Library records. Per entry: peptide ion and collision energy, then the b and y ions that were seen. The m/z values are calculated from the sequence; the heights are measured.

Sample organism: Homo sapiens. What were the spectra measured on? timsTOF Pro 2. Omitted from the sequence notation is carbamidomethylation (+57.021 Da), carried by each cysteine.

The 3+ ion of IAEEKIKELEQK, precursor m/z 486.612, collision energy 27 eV
259.15: 204 [y(4)++] / 275.17: 160 [y(2)] / 404.21: 84 [y(3)] / 443.21: 225 [b(4)] / 508.31: 176 [y(8)++] /
517.30: 364 [y(4)] / 527.81: 242 [b(9)++] / 571.31: 105 [b(5)] / 572.83: 278 [y(9)++] / 637.35: 686 [y(10)++] /
646.34: 245 [y(5)] / 656.36: 153 [b(11)++] / 672.87: 1000 [y(11)++] / 684.39: 163 [b(6)] / 774.44: 380 [y(6)] /
887.52: 113 [y(7)] / 941.53: 97 [b(8)] / 1015.61: 20 [y(8)] / 1144.66: 99 [y(9)]

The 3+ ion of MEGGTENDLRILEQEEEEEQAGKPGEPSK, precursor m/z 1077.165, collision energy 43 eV
331.20: 491 [y(3)] / 614.31: 455 [y(6)] / 628.81: 946 [y(12)++] / 799.43: 455 [y(8)] / 834.29: 554 [b(8)] /
870.47: 1000 [y(9)] / 998.53: 768 [y(10)] / 1198.60: 911 [y(21)++] / 1216.56: 821 [b(11)]

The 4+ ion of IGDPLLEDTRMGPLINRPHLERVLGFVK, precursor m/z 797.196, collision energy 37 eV
286.14: 866 [b(3)] / 383.19: 834 [b(4)] / 496.28: 811 [b(5)] / 609.36: 276 [b(6)] / 698.35: 417 [b(13)++] /
725.94: 71 [y(12)++] / 738.40: 748 [b(7)] / 853.43: 662 [b(8)] / 868.46: 725 [b(16)++] / 896.04: 1000 [y(15)++] /
954.48: 575 [b(9)] / 973.08: 606 [y(17)++]

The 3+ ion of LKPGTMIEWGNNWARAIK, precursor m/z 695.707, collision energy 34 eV
558.37: 350 [y(5)] / 608.32: 701 [y(10)++] / 794.91: 365 [y(13)++] / 845.43: 508 [y(14)++] / 858.49: 477 [y(7)] /
873.94: 437 [y(15)++] / 913.46: 406 [b(16)++] / 922.47: 1000 [y(16)++] / 970.00: 427 [b(17)++] / 986.51: 254 [y(17)++] /
1029.56: 300 [y(9)] / 1056.55: 386 [b(9)] / 1215.64: 234 [y(10)] / 1341.66: 46 [b(12)]

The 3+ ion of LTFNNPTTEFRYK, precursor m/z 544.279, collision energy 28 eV
422.22: 599 [y(6)++] / 466.28: 256 [y(3)] / 476.25: 354 [b(4)] / 521.27: 224 [y(8)++] / 578.29: 500 [y(9)++] /
590.29: 315 [b(5)] / 613.35: 303 [y(4)] / 635.31: 315 [y(10)++] / 708.85: 421 [y(11)++] / 742.39: 319 [y(5)] /
742.86: 94 [b(12)++] / 759.37: 1000 [y(12)++] / 843.44: 496 [y(6)] / 944.48: 209 [y(7)] / 1041.54: 567 [y(8)] /
1155.58: 358 [y(9)]

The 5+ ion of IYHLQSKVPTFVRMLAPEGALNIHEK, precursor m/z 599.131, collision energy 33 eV
412.73: 668 [y(7)++] / 413.21: 452 [y(3)] / 414.21: 1000 [b(3)] / 485.28: 683 [b(8)++] / 526.30: 418 [y(4)] /
527.30: 457 [b(4)] / 554.29: 370 [y(10)++] / 589.81: 961 [y(11)++] / 640.34: 832 [y(5)] / 655.36: 264 [b(5)] /
742.39: 404 [b(6)] / 753.43: 144 [y(6)] / 789.92: 548 [y(14)++] / 824.46: 279 [y(7)] / 850.97: 481 [b(14)++] /
870.48: 293 [b(7)] / 881.48: 438 [y(8)] / 912.99: 505 [y(16)++] / 943.03: 284 [b(16)++] / 963.52: 515 [y(17)++] /
969.55: 221 [b(8)] / 1056.08: 481 [b(18)++] / 1084.59: 361 [b(19)++]

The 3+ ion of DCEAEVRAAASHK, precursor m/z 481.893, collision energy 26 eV
276.06: 189 [b(2)] / 284.17: 59 [y(2)] / 370.71: 71 [y(7)++] / 371.20: 114 [y(3)] / 405.11: 90 [b(3)] /
420.25: 362 [y(8)++] / 442.24: 70 [y(4)] / 466.20: 15 [b(8)++] / 476.14: 96 [b(4)] / 484.77: 301 [y(9)++] /
501.72: 68 [b(9)++] / 513.28: 42 [y(5)] / 520.29: 1000 [y(10)++] / 584.32: 102 [y(6)] / 584.81: 937 [y(11)++] /
605.19: 24 [b(5)] / 649.28: 50 [b(12)++] / 664.82: 141 [y(12)++] / 704.26: 35 [b(6)] / 740.42: 83 [y(7)] /
839.48: 19 [y(8)] / 968.53: 45 [y(9)] / 1039.56: 12 [y(10)] / 1160.50: 58 [b(11)]

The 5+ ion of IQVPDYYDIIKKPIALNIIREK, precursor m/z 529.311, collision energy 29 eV
242.15: 536 [b(2)] / 341.22: 500 [b(3)] / 432.26: 410 [y(3)] / 438.27: 347 [b(4)] / 443.28: 410 [y(7)++] /
545.34: 473 [y(4)] / 553.30: 225 [b(5)] / 583.87: 703 [y(10)++] / 647.91: 631 [y(11)++] / 658.42: 1000 [y(5)] /
716.36: 243 [b(6)] / 768.50: 441 [y(13)++] / 772.47: 239 [y(6)] / 825.05: 631 [y(14)++] / 882.56: 549 [y(15)++] /
885.55: 712 [y(7)] / 956.59: 189 [y(8)] / 1069.67: 162 [y(9)] / 1103.14: 216 [y(18)++] / 1166.73: 554 [y(10)]